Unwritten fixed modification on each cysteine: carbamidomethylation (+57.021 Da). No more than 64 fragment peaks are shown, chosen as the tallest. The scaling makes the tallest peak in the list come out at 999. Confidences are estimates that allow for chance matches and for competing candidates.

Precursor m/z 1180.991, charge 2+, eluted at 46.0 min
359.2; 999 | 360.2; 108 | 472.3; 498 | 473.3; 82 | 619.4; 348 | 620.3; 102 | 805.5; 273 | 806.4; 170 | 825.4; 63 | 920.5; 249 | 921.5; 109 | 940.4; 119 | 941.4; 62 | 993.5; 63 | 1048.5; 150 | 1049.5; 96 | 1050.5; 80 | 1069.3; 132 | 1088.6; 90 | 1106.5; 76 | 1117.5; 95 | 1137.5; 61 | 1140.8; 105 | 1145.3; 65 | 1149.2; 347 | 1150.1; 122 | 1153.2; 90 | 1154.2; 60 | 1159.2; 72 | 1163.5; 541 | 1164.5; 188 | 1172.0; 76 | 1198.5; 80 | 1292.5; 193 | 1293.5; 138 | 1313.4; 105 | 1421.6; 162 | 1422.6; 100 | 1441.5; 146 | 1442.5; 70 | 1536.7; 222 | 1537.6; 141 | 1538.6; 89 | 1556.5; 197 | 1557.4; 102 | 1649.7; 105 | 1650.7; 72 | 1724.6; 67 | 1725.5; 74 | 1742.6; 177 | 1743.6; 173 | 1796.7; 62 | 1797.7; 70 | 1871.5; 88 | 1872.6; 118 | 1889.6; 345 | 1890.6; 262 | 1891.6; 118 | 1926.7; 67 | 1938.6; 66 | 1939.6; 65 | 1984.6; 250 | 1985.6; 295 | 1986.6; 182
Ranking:
1) CFQEM(ox)LDEEDQDWFIPSR	near certain, 99%
Mods: oxidation on M5; Elemental formula: C102H145N25O36S2; Monoisotopic mass: 2359.9725 Da; Explained intensity: 73%; Backbone bonds with an ion: 12 of 17; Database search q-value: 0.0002; Measured neutral mass: 2359.967 Da; Order not shown by the fragments: C1-E4, P16-R18
Fragment assignments:
y(3): 359.2
y(3) iso1: 360.2
y(4): 472.3
y(4) iso1: 473.3
y(5): 619.4
y(5) iso1: 620.3
y(6): 805.5
y(6) iso1: 806.4
y(7): 920.5
y(7) iso1: 921.5
b(7): 940.4
b(7) iso1: 941.4
y(8): 1048.5
y(8) iso1: 1049.5
b(8): 1069.3
y(9): 1163.5
y(9) iso1: 1164.5
prec-H2O++: 1172.0
b(9): 1198.5
y(10): 1292.5
y(10) iso1: 1293.5
b(10): 1313.4
y(11): 1421.6
y(11) iso1: 1422.6
b(11): 1441.5
b(11) iso1: 1442.5
y(12): 1536.7
y(12) iso1: 1537.6
b(12): 1556.5
b(12) iso1: 1557.4
y(13): 1649.7
y(13) iso1: 1650.7
b(13)-H2O: 1724.6
b(13): 1742.6
b(13) iso1: 1743.6
y(14): 1796.7
y(14) iso1: 1797.7
b(14)-NH3: 1872.6
b(14): 1889.6
b(14) iso1: 1890.6

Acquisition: Precursors were fragmented using CID; instrument: Orbitrap Fusion ETD. Fragments were measured at unit resolution, so match them within 0.5 m/z. Material: synthetic peptides.